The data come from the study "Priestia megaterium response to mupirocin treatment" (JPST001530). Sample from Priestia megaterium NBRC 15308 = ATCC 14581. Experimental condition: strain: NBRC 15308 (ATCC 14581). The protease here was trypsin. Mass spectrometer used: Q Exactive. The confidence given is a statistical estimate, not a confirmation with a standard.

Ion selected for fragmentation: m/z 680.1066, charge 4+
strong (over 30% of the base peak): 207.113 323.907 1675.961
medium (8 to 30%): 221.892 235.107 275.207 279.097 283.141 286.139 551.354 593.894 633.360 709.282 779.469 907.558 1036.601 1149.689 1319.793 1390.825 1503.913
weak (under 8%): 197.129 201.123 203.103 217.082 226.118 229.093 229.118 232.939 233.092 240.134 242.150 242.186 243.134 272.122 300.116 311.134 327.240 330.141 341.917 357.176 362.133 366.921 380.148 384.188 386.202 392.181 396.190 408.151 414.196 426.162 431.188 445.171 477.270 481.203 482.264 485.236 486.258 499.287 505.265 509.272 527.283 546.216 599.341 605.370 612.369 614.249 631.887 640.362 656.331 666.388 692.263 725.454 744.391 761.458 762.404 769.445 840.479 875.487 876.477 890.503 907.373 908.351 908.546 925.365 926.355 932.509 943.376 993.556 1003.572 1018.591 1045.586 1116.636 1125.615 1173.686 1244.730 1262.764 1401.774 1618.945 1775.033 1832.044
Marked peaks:
y2 275.207
y4 551.354
y5 666.388
y6 779.469
y7 907.558
y8 1036.601
y9 1149.689
y10 1262.764
y10^2 631.887
y11 1319.793
y12 1390.825
y13 1503.913
y14 1618.945
y15 1675.961
y16 1775.033
y17 1832.044
b2 235.107
b5 614.249
b9 943.376
y6-18 761.458
y8-18 1018.591
y19-17^2 993.556
b9-18 925.365
b9-17 926.355
a2 207.113
internal DI-28 201.123
internal TT 203.103
internal DT 217.082
internal GNG 229.093
internal DI 229.118
internal IAG 242.150
internal KL 242.186
internal IE 243.134
internal VGD 272.122
internal YD 279.097
internal GDI 286.139
internal TGNG 330.141
internal GDIA 357.176
internal YDT-18 362.133
internal YDT 380.148
internal LDY 392.181
internal FYD 426.162
internal EKLD 486.258
internal LDYL 505.265
Shortlist:
- SFYDTTGNGVGDIAGIIEKLDYLKK (prob. 0.99)
Modified residues: none
Calculated mass: 2716.3960 Da
Error: +0.5 ppm
Matched intensity: 63%
Backbone bonds with an ion: 17 of 24
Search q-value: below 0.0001
Taxon: Priestia megaterium
Measured neutral mass: 2716.397 Da